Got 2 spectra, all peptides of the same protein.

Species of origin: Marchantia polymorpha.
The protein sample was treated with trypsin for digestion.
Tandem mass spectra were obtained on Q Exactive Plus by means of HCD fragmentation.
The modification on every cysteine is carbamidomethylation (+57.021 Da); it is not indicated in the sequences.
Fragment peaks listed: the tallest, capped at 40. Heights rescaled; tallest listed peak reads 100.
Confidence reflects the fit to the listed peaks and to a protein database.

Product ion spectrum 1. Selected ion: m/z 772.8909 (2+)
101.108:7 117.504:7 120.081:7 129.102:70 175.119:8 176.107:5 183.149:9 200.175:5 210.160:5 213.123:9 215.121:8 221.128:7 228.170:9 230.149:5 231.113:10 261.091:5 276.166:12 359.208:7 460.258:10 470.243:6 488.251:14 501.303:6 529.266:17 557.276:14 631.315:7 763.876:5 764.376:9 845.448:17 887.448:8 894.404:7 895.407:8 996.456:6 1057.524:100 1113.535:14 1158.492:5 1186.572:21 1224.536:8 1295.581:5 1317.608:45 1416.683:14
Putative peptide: KVMEPDTINENVR
ID confidence: 99%
What each peak is: 101.108 a1, 175.119 y1, 200.175 a2, 210.160 b2-H2O, 228.170 b2, 261.091 internal ME, 359.208 b3, 460.258 a4, 470.243 b4-H2O, 488.251 b4, 529.266 y9++, 631.315 y5, 764.376 parent-NH3++, 845.448 y7, 1057.524 y9, 1186.572 y10, 1317.608 y11, 1416.683 y12

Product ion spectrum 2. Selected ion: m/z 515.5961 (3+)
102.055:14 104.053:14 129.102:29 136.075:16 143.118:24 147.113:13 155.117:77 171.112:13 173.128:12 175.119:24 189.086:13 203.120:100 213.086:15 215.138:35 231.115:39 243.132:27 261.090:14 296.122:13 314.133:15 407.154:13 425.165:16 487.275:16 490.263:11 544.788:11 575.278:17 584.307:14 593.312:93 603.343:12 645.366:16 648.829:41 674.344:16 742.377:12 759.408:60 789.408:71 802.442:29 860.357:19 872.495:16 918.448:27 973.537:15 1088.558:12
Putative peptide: VMEPDTINENVRK
ID confidence: 99%
What each peak is: 102.055 E immonium, 104.053 M immonium, 129.102 y1-H2O, 147.113 y1, 203.120 a2, 213.086 internal PD, 215.138 internal TI, 231.115 b2, 261.090 internal ME, 296.122 internal PDT-H2O, 314.133 internal PDT, 487.275 y8++, 544.788 y9++, 584.307 y10-H2O++, 593.312 y10++, 645.366 y5, 648.829 y11-H2O++, 742.377 y6-NH3, 759.408 y6, 872.495 y7, 973.537 y8, 1088.558 y9

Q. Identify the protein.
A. Aminotransferase class I/classII large domain-containing protein (AXG93_4689s1670, A0A176WKI5).

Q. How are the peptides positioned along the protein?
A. KVMEPDTINENVR (5-17), VMEPDTINENVRK (6-18).

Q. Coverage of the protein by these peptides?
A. 14 of 481 residues (3%).